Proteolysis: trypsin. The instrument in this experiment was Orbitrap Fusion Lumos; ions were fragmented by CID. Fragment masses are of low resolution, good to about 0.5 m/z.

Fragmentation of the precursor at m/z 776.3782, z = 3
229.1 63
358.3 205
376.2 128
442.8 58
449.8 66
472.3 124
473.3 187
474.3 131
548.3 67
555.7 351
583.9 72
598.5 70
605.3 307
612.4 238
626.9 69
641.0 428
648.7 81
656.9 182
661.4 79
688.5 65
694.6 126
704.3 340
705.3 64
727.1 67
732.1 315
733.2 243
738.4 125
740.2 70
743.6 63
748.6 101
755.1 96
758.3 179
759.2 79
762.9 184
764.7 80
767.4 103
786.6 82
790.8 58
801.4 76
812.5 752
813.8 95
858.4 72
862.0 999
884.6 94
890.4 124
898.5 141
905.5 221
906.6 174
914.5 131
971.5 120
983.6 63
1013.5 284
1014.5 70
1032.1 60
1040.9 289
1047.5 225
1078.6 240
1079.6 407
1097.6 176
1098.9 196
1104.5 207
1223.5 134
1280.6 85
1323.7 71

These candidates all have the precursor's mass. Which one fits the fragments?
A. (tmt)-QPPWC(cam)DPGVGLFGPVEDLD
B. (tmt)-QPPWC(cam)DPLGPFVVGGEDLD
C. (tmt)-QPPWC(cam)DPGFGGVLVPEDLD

Candidate B. Totals of matched b and y ions: 5 for A, 11 for B and 4 for C.

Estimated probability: 99%
Assigned peaks:
- y2-H2O, 229.1
- b1, 358.3
- b5 2+, 449.8
- y4-H2O, 473.3
- y5, 548.3
- b7 2+, 555.7
- y6, 605.3
- b8 2+, 612.4
- b9 2+, 641.0
- y7, 704.3
- y7 M+1, 705.3
- b4, 738.4
- b11 2+, 762.9
- b12 2+, 812.5
- b13 2+, 862.0
- b14 2+, 890.4
- b5, 898.5
- b16 2+, 983.6
- b6, 1013.5
- b6 M+1, 1014.5
- b17-H2O 2+, 1032.1
- b17 2+, 1040.9
- y10, 1047.5
- b18 2+, 1097.6
- y11, 1104.5
- b8, 1223.5
- b9, 1280.6